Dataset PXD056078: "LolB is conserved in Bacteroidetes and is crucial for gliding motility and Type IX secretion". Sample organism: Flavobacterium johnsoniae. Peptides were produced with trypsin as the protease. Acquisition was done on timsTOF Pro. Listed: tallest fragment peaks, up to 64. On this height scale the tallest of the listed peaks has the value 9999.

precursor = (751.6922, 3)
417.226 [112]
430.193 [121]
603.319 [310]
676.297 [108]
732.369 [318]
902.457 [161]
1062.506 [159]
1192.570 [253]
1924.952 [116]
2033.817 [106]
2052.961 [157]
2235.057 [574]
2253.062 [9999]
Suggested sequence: NSEVKDKNFEC[Carbamidomethyl]GIESVGNAR [90%]
Modifications: carbamidomethylation on C11; Chemical formula: C92H149N29O35S; Monoisotopic mass: 2252.0492 Da; Precursor error: +2.5 ppm; Share of listed intensity explained: 90%; Bond coverage: 6 of 19; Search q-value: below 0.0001; From protein: NADH-quinone oxidoreductase subunit A (nuoA, A5FKJ0); Protein positions: 37-56; Organism: Flavobacterium johnsoniae; Order not shown by the fragments: N1-V4, K5-F9, E10-C11, G12-I13, S15-V16, G17-R20
Annotated peaks:
m/z 417.226: y4+
m/z 430.193: b4+
m/z 603.319: y6+
m/z 676.297: b11++
m/z 732.369: y7+
m/z 902.457: y9+
m/z 1062.506: b9+
m/z 2253.062: p+